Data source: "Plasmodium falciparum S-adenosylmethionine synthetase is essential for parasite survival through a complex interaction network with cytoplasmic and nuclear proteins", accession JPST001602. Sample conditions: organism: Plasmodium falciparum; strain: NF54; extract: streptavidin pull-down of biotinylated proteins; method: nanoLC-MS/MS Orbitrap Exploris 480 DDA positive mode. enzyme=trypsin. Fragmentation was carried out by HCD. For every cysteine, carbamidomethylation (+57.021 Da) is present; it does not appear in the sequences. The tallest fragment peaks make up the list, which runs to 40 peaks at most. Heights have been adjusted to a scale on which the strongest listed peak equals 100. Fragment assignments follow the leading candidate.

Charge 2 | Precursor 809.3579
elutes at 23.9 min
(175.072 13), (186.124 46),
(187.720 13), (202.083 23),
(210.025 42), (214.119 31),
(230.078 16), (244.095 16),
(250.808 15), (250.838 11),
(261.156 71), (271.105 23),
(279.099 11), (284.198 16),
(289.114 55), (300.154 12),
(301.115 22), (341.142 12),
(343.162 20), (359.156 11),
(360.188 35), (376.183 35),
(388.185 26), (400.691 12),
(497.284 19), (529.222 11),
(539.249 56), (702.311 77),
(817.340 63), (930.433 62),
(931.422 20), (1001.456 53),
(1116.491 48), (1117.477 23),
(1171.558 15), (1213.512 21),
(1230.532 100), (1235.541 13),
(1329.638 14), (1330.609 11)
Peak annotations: 175.072: b2, 186.124: NV-CO internal, 202.083: SN internal, 214.119: NV internal, 230.078: ND internal, 261.156: y2, 271.105: b3-H2O, 279.099: DY internal, 289.114: b3, 301.115: NDA internal, 359.156: y3-NH3, 360.188: a4, 376.183: y3, 388.185: b4, 539.249: y4, 702.311: y5, 817.340: y6, 930.433: y7, 1001.456: y8, 1116.491: y9, 1213.512: y10-NH3, 1230.532: y10
Proposed peptide: SSNVNDALDYYDNK
Reliability: secure
Elemental formula: C68H100N18O28; Mass error: +3.6 ppm; Share of listed intensity explained: 75%; Observed mass: 1616.701 Da; Residues whose order the peaks leave open: N13-K14